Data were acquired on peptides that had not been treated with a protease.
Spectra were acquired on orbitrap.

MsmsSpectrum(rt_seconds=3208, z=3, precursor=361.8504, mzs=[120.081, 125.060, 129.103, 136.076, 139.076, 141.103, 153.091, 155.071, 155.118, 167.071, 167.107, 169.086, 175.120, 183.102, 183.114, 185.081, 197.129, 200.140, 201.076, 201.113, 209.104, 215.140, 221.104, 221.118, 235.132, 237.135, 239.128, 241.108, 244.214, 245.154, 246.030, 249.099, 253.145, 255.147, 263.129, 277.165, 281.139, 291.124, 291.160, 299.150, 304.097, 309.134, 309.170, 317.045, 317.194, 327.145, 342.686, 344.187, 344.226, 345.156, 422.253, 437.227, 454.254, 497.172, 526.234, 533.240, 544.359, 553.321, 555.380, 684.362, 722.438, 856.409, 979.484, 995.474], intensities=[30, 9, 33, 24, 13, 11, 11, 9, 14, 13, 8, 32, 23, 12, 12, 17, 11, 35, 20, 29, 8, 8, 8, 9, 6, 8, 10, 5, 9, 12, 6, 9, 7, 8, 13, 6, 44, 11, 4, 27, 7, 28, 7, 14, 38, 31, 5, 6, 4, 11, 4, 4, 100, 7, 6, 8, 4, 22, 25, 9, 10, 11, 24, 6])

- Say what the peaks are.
  175.120 [y1 +R], 317.194 [y3 +AA], 454.254 [y4 +H], 553.321 [y5 +V], 277.165 [y5^2], 684.362 [y6 +M], 342.686 [y6^2], 856.409 [y8 +GD], 437.227 [y4-NH3], 200.140 [a2], 304.097 [int(GDM)]

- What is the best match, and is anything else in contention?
  NIGDMVHAAR
Confidence in the match: almost certain, 99%
Could also be: none in contention